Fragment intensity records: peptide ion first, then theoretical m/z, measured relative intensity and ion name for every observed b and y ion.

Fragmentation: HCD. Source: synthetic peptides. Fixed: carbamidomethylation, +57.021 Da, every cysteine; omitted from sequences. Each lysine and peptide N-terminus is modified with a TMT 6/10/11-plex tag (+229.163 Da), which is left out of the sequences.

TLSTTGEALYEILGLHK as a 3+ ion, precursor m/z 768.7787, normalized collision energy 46
[257.171]=42 = y2^2+
[313.713]=2 = y3^2+
[331.218]=30 = b1
[342.224]=4 = y4^2+
[376.276]=100 = y1
[398.766]=2 = y5^2+
[444.302]=27 = b2
[513.335]=53 = y2
[531.334]=24 = b3
[626.419]=5 = y3
[632.382]=18 = b4
[683.440]=16 = y4
[733.429]=17 = b5
[790.451]=22 = b6
[796.524]=6 = y5
[909.608]=1 = y6
[919.493]=38 = b7
[990.531]=28 = b8
[1103.615]=7 = b9

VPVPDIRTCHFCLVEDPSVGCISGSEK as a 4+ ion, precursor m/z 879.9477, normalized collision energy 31
[329.239]=20 = b1
[376.276]=13 = y1
[503.816]=1 = b7^2+
[505.318]=12 = y2
[525.360]=4 = b3
[571.292]=10 = b12^3+
[592.350]=13 = y3
[608.987]=8 = b13^3+
[634.355]=1 = b9^2+
[642.009]=6 = b14^3+
[649.372]=46 = y4
[675.350]=10 = y11^2+
[685.024]=8 = b15^3+
[702.885]=6 = b10^2+
[723.366]=41 = b16^3+
[736.404]=100 = y5
[737.440]=55 = b5
[755.717]=3 = b17^3+
[776.419]=8 = b11^2+
[784.727]=11 = b18^3+
[817.750]=3 = b19^3+
[836.757]=7 = b20^3+
[849.488]=23 = y6
[856.434]=7 = b12^2+
[890.101]=5 = b21^3+
[912.976]=13 = b13^2+
[927.796]=2 = b22^3+
[962.510]=23 = b14^2+
[1009.519]=12 = y7
[1027.032]=19 = b15^2+
[1066.540]=40 = y8
[1084.545]=72 = b16^2+
[1165.608]=4 = y9
[1176.588]=6 = b18^2+
[1226.122]=4 = b19^2+
[1252.641]=2 = y10
[1254.632]=6 = b20^2+
[1334.648]=3 = b21^2+
[1349.693]=6 = y11

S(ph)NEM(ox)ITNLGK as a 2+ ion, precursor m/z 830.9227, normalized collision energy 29
[376.276]=61 = y1
[397.169]=59 = b1
[433.297]=100 = y2
[511.211]=10 = b2
[546.381]=40 = y3
[640.254]=36 = b3
[660.424]=47 = y4
[761.472]=87 = y5
[787.289]=11 = b4
[874.556]=30 = y6
[900.374]=8 = b5
[1021.591]=9 = y7
[1115.464]=11 = b7
[1264.677]=9 = y9